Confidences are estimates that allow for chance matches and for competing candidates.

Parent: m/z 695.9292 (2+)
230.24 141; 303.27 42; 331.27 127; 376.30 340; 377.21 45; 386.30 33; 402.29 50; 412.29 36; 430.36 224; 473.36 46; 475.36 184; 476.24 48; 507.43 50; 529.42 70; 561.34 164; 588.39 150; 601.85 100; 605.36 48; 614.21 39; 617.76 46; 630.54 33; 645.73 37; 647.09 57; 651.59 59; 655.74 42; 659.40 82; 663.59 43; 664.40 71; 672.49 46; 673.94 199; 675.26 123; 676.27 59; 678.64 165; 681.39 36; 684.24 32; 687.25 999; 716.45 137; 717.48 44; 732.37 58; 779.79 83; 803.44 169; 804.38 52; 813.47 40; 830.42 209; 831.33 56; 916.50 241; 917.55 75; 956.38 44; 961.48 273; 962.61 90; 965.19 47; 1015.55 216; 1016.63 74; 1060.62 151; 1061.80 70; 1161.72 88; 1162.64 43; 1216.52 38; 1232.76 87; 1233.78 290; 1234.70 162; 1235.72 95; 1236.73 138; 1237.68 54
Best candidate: (tmt)-TVMNGALVK(tmt)
How sure: 0.99
Close rivals: -
Chemical formula: C56[13C]8H113N13[15N]2O16S; Error: +1.4 ppm; Share of listed intensity explained: 64%; Cleavages seen: 8 of 8; Source protein: Sodium- and chloride-dependent taurine transporter (SLC6A6, P31641); Taxon: Homo sapiens; Measured neutral mass: 1389.844 Da
Peak assignments:
- 376.30: y1
- 475.36: y2
- 588.39: y3
- 659.40: y4
- 716.45: y5
- 830.42: y6
- 961.48: y7
- 1060.62: y8
- 331.27: b1
- 430.36: b2
- 561.34: b3
- 675.26: b4
- 732.37: b5
- 803.44: b6
- 916.50: b7
- 1015.55: b8
- 813.47: y6-NH3
- 412.29: b2-H2O
- 303.27: a1
- 402.29: a2
- 687.25: p-H2O++
- 377.21: y1 M+1
- 476.24: y2 M+1
- 676.27: b4 M+1
- 717.48: y5 M+1
- 804.38: b6 M+1
- 831.33: y6 M+1
- 917.55: b7 M+1
- 962.61: y7 M+1
- 1016.63: b8 M+1
- 1061.80: y8 M+1

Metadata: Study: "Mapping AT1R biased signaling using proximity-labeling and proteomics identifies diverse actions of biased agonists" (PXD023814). Taxon: Homo sapiens. Sample conditions: material: cells (streptavidin-enriched proximity-labeled proteins); genotype: doxycycline-inducible AT1R-APEX overexpression; extract: biotin-streptavidin enrichment; method: TMT multiplexed labeling, Orbitrap. Enzyme used for proteolysis: trypsin. Fragmented using CID. MS2 resolution: low (0.5 m/z tolerance).